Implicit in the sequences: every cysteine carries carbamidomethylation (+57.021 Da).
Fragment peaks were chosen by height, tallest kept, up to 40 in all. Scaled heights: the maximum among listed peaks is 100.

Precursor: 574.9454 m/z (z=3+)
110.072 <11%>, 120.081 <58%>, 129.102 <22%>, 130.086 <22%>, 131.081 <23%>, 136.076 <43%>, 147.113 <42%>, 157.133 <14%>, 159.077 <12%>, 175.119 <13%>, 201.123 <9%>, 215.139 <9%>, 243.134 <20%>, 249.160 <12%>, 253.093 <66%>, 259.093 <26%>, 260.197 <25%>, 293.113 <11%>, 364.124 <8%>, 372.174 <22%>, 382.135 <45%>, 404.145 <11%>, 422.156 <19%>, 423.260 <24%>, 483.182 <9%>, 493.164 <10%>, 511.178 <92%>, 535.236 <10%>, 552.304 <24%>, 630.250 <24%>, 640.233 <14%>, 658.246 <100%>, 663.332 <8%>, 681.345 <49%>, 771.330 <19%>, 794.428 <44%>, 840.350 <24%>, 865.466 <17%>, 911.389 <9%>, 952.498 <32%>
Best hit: DHEEFISALEEYIK
Chance of being right: 99%
Elemental formula: C78H115N17O27
Error: -0.3 ppm
Bonds covered: 12 of 13
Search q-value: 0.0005
Measured neutral mass: 1721.814 Da
Order taken from the database: D1-H2
Explained peaks:
imm H 110.07
imm F 120.08
y1-H2O 129.10
y1-NH3 130.09
internal SA-CO 131.08
imm Y 136.08
y1 147.11
internal SA 159.08
internal IS 201.12
internal LE-CO 215.14
internal LE 243.13
b2 253.09
internal EE 259.09
y2 260.20
internal EY 293.11
b3-H2O 364.12
internal LEE 372.17
b3 382.14
internal EEY-H2O 404.15
internal EEY 422.16
y3 423.26
a4 483.18
b4-H2O 493.16
b4 511.18
internal LEEY 535.24
y4 552.30
a5 630.25
b5-H2O 640.23
b5 658.25
y5-H2O 663.33
y5 681.35
b6 771.33
y6 794.43
b7-H2O 840.35
y7 865.47
b8-H2O 911.39
y8 952.50

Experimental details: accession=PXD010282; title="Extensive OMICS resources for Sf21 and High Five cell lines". Species listed for the study: Spodoptera frugiperda and Trichoplusia ni. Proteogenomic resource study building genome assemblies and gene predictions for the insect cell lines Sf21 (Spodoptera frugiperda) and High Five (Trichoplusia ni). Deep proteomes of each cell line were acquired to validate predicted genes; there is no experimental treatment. Sample conditions: strain: Sf21; material: cells; extract: tryptic peptides, high pH reversed-phase prefractionated; method: MaxQuant Andromeda peak list, HCD FTMS. The digestion used trypsin. The peak lists were processed by MaxQuant, which moves fragments of known charge to their 1+ m/z.